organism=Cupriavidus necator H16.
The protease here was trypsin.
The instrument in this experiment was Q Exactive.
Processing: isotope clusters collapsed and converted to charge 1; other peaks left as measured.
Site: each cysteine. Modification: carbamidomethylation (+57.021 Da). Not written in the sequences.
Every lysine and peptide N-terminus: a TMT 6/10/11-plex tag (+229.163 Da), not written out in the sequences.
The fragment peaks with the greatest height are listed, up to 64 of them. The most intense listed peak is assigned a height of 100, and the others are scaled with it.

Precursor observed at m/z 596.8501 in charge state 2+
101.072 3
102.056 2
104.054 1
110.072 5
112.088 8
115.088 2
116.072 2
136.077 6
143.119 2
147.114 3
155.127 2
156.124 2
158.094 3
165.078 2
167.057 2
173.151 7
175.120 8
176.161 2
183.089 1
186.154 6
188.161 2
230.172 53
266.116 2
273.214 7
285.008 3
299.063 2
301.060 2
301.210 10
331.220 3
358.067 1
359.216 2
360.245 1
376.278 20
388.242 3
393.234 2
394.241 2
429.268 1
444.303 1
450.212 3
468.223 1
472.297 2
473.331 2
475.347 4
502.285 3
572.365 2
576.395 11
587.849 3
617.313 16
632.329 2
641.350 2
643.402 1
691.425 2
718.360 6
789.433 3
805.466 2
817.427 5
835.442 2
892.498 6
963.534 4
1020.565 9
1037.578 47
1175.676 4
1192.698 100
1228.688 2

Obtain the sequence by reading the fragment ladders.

A neutral mass of 1191.686 Da follows from the precursor at m/z 596.8501 with charge 2+.

Stepping through the y ions from the C-terminus, beginning from water plus a proton (19.018):
y1 376.278: +357.260 = K(+229.16)
y2 475.347: +99.069 = V
y3 576.395: +101.048 = T
y4 691.425: +115.030 = D
y5 805.466: +114.041 = N
y6 892.498: +87.032 = S
Remaining mass between the last y ion and MH+: 300.19 = A with the terminal +229.16

b ions in order from the N-terminus, measured from a proton (1.007):
b1 301.210: +300.203 = A with the terminal +229.16
b2 388.242: +87.032 = S
b3 502.285: +114.043 = N
b4 617.313: +115.028 = D
b5 718.360: +101.047 = T
b6 817.427: +99.067 = V
Taking water and the last b ion from MH+ leaves 357.26 = K(+229.16)

Result: ASNDTVK, 1191.686 Da (calculated).

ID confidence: confident
Peaks accounted for: cleaved tag 230.172, a1 273.214, b1 301.210, a2 360.245, y1 376.278, b2 388.242, y2 475.347, b3 502.285, y3 576.395, precursor-H2O++ 587.849, b4 617.313, y4 691.425, b5 718.360, a6 789.433, y5 805.466, b6 817.427, y6 892.498, precursor 1192.698